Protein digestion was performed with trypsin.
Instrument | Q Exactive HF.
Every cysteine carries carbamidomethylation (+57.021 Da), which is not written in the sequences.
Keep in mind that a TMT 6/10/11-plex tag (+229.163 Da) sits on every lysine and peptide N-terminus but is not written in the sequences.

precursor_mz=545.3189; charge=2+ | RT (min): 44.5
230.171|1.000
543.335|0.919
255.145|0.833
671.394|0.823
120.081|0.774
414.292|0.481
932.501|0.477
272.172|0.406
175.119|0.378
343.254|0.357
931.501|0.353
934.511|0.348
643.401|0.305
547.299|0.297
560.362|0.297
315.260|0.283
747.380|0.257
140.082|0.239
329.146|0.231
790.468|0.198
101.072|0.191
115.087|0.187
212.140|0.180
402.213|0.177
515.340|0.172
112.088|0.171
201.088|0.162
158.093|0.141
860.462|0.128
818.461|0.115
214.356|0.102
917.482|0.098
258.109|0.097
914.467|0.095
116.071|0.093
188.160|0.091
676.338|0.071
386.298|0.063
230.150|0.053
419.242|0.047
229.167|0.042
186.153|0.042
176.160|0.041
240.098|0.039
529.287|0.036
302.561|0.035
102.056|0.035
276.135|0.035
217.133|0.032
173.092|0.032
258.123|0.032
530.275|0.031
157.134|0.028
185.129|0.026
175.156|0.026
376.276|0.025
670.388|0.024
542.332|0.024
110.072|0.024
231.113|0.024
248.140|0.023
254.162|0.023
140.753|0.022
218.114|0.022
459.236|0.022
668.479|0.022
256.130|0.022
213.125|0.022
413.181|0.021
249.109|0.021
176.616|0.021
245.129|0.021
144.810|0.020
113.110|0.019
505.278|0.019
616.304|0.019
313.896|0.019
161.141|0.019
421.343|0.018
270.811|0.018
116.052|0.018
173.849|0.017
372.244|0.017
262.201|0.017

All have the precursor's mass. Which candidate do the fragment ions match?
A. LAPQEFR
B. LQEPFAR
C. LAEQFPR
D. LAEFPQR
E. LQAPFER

Answer C: LAEQFPR.

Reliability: 99%
Peak labels:
tag ion	230.171
b3	543.335
y2-NH3	255.145
b4	671.394
F immonium	120.081
b2	414.292
y2	272.172
y1	175.119
b1	343.254
a4	643.401
y4	547.299
a1	315.260
y6	747.380
int. AEQ	329.146
a5	790.468
Q immonium	101.072
y3-NH3	402.213
a3	515.340
R-NH3 immonium	112.088
int. AE	201.088
y1-NH3	158.093
b5	818.461
int. EQ	258.109
y5	676.338
a2	386.298
y3	419.242
int. EQ-H2O	240.098
y4-H2O	529.287
E immonium	102.056
int. QF	276.135
int. FP-CO	217.133
int. AE-CO	173.092
y4-NH3	530.275
int. QF-CO	248.140
y2-H2O	254.162
int. FP	245.129